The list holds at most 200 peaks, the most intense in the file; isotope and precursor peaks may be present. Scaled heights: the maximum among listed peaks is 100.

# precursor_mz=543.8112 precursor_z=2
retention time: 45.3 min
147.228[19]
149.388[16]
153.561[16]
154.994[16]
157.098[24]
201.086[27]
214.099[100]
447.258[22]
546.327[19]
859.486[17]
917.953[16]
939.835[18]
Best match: GVAEAIVAATGK
Est. probability: 90%
Mods: none; Formula: C47H83N13O16; Calculated monoisotopic mass: 1085.6081 Da; Error: -0.2 ppm; Explained intensity: 27%; Backbone bonds with an ion: 4 of 11; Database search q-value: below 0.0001; From protein: Phosphoglycerate kinase (pgk, P9WID1); Position in protein: 341-352; Measured neutral mass: 1085.608 Da; Order not fixed by the main ion series: G1-V2, E4-I6, A8-K12
Annotated peaks: y5+ (447.258) | y6+ (546.327) | y9+ (859.486) | b2+ (157.098)

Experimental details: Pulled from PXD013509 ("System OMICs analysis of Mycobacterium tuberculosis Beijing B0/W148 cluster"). The sample analysed here came from Mycobacterium tuberculosis. Cells grown statically in Middlebrook 7H9 with OADC, bead-beating lysis, SDS/DTT, 1D SDS-PAGE, in-gel trypsin digestion (fractionated or total load), C18 cleanup; nano-LC C18 with Q Exactive HF, data-dependent top-25 HCD. Digest: trypsin.